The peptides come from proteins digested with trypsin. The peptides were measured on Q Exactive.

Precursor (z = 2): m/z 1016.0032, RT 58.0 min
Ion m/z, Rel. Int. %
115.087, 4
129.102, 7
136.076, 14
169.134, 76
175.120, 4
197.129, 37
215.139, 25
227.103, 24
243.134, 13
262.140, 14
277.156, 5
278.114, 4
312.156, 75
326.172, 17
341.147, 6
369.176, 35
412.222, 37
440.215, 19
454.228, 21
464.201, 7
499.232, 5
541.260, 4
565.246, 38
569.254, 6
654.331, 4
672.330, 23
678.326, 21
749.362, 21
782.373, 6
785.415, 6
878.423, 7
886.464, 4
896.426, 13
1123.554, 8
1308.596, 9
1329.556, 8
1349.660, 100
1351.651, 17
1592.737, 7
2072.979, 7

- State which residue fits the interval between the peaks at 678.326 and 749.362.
  The interval measures 71.036 and matches alanine (A), residue mass 71.037.

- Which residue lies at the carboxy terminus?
  The residue is lysine (K).

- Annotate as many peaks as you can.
  262.140: y2, 464.201: y4, 565.246: y5, 678.326: y6, 749.362: y7, 896.426: y8, 1123.554: y10, 1349.660: y12, 1592.737: y15, 243.134: b2, 129.102: y1-H2O, 878.423: y8-H2O, 215.139: a2, 312.156: internal PVD, 326.172: internal PEV, 341.147: internal DGAP, 369.176: internal PVDG, 440.215: internal PVDGA, 454.228: internal PEVQ, 672.330: internal PEVQFA

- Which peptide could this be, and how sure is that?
  * ELPVDGAPEVQFAITSDDK - high, 99%

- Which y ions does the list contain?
  y2, y4, y5, y6, y7, y8, y10, y12 and y15.

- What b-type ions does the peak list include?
  b2.

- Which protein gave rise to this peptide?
  Desulfoferrodoxin/neelaredoxin (TPE_0071, S6A7S0, Treponema pedis), residues 93 to 111.